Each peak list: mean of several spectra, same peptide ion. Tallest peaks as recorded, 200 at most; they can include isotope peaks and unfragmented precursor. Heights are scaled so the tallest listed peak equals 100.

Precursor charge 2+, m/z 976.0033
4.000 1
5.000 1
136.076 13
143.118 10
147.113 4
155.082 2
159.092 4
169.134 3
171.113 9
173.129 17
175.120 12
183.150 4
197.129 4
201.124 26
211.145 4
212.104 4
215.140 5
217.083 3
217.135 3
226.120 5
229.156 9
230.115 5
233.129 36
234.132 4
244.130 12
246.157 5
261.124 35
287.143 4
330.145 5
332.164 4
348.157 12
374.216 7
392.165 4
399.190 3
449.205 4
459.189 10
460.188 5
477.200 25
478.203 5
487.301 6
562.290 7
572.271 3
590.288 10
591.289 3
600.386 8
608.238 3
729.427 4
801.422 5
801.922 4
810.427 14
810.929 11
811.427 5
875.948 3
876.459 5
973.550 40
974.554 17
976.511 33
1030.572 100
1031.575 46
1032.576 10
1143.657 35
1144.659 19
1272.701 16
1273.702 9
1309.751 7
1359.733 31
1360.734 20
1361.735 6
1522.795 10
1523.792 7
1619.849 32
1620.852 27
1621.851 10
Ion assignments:
- 175.120: y1+
- 246.157: y2+
- 374.216: y3+
- 487.301: y4+
- 600.386: y5+
- 729.427: y6+
- 973.550: y8+
- 1030.572: y9+
- 1143.657: y10+
- 1272.701: y11+
- 1359.733: y12+
- 1522.795: y13+
- 1619.849: y14+
- 810.427: y14++
- 875.948: y15++
- 201.124: b2+
- 332.164: b3+
- 801.422: y14-H2O++
- 173.129: a2+
- 143.118: int. IG-CO
- 155.082: int. GP
- 171.113: int. IG
- 217.083: int. SE
- 233.129: int. PY-CO
- 261.124: int. PY
- 330.145: int. PYS-H2O
- 348.157: int. PYS
- 392.165: int. MPY
- 477.200: int. PYSE
- 590.288: int. PYSEI
- 136.076: immonium Y
- 234.132: int. PY-CO isotope
- 478.203: int. PYSE isotope
- 591.289: int. PYSEI isotope
- 801.922: y14-H2O++ isotope
- 810.929: y14++ isotope
- 811.427: y14++ 2nd isotope
- 876.459: y15++ isotope
- 974.554: y8+ isotope
- 1031.575: y9+ isotope
- 1032.576: y9+ 2nd isotope
- 1144.659: y10+ isotope
- 1273.702: y11+ isotope
- 1360.734: y12+ isotope
- 1361.735: y12+ 2nd isotope
- 1523.792: y13+ isotope
- 1620.852: y14+ isotope
- 1621.851: y14+ 2nd isotope
Assignment: SLMPYSEIGPFELLQAR
P(correct): 99%
Also possible: none found
Theoretical neutral mass: 1949.9921 Da
Cleavages seen: 14 of 16

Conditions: Organism(s): Escherichia coli. Ions fragmented via HCD.